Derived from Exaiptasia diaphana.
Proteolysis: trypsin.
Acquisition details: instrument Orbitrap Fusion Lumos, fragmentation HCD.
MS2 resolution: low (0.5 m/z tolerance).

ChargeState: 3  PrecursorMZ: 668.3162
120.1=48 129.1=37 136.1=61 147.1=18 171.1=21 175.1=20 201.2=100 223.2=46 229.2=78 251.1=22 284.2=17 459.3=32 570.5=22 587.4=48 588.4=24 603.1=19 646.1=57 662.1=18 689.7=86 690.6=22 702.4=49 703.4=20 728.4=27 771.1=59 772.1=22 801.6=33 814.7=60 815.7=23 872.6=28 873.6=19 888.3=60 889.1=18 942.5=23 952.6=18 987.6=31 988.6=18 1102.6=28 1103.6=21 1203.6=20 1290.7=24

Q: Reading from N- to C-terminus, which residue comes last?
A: Arginine, i.e. R.

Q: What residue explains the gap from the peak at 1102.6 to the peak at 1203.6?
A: Peak-to-peak difference 101.0; matches threonine (T), residue mass 101.0.

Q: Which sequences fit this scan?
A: VEFSYSSTDDAVDKGQVR
P(correct): 99%

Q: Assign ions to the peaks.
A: 201.2 is a2, 689.7 is y13^2+, 229.2 is b2, 136.1 is imm. Y, 814.7 is y15^2+, 888.3 is y16^2+, 771.1 is y14^2+, 646.1 is y12^2+, 702.4 is y6, 120.1 is imm. F, 587.4 is y5, 801.6 is y7 or b15^2+, 459.3 is y4, 987.6 is y9, 1102.6 is y10, 872.6 is y8, 1290.7 is y12, 588.4 is y5 iso1, 570.5 is y5-NH3, 1103.6 is y10 iso1, 175.1 is y1, 703.4 is y6 iso1, 1203.6 is y11, 873.6 is y8 iso1, 988.6 is y9 iso1, 952.6 is y17^2+

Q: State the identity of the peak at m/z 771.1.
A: Ion: y14^2+. m/z: 771.1. Corresponds to the last 14 residues (YSSTDDAVDKGQVR), charge 2+.

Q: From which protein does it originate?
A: Ig-like domain-containing protein (A0A913Y702), residues 396 to 413.

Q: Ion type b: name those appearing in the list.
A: b2.